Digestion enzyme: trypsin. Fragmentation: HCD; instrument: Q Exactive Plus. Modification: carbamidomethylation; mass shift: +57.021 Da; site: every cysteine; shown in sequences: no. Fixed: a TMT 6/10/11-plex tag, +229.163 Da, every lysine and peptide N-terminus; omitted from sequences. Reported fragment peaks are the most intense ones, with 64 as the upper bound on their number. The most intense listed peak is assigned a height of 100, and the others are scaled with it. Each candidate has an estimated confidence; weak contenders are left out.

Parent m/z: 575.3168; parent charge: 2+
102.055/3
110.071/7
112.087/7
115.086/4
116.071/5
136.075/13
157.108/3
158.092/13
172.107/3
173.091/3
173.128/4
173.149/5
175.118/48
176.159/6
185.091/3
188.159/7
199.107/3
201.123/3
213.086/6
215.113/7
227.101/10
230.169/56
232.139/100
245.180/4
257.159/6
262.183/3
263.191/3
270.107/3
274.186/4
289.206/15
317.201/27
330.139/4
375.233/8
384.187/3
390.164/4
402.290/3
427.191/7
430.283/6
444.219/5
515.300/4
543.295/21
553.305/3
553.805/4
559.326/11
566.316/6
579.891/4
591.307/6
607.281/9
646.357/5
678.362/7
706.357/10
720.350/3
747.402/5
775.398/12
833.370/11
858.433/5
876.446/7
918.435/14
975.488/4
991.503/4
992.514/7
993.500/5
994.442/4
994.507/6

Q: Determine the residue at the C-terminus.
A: Arginine, written R.

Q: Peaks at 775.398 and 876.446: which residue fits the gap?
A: The interval measures 101.048 and matches threonine (T), residue mass 101.048.

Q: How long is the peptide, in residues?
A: The peptide is 8 residues long.

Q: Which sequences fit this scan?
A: SIESETVR
Assignment confidence: secure
Also possible: none

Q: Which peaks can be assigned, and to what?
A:
- imm E, 102.055
- imm R-NH3, 112.087
- y1-H2O, 157.108
- y1-NH3, 158.092
- y1, 175.118
- cleaved tag, 230.169
- y2-NH3, 257.159
- y2, 274.186
- a1, 289.206
- b1, 317.201
- y3, 375.233
- a2, 402.290
- b2, 430.283
- b3, 559.326
- precursor-H2O++, 566.316
- y5, 591.307
- b4, 646.357
- y6, 720.350
- a5, 747.402
- b5, 775.398
- b6-H2O, 858.433
- b6, 876.446

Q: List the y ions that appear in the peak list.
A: y1, y2, y3, y5 and y6.

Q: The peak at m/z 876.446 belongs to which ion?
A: At m/z 876.446: b6, corresponding to the first 6 residues (SIESET), charge 1+.